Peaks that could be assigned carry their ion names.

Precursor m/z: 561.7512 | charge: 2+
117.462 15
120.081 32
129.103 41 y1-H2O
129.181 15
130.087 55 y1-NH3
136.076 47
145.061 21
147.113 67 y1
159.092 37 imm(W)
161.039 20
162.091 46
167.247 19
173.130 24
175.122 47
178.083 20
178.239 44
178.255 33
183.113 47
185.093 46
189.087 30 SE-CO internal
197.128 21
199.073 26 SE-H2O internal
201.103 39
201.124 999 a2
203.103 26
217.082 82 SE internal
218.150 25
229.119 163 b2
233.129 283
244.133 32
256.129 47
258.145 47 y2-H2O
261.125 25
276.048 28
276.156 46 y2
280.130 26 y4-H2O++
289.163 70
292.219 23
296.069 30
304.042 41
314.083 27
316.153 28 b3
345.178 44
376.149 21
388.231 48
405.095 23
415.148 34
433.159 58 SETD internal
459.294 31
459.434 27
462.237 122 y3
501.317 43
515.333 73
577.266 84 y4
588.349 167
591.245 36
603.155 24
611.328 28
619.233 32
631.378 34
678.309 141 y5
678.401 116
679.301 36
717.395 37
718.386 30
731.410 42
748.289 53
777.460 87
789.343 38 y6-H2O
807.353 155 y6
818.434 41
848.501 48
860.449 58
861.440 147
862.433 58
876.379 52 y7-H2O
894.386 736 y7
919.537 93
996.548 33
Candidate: DLSETDWEK (0.99)
Chemical formula: C48H71N11O20; Calculated monoisotopic mass: 1121.4877 Da; Intensity explained: 53%; Bond coverage: 7 of 8; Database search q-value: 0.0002; Neutral mass: 1121.488 Da

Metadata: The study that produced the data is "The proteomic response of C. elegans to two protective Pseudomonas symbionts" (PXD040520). Taxon: Caenorhabditis elegans. Digest: trypsin. The instrument in this experiment was Orbitrap Fusion Lumos; ions were fragmented by HCD.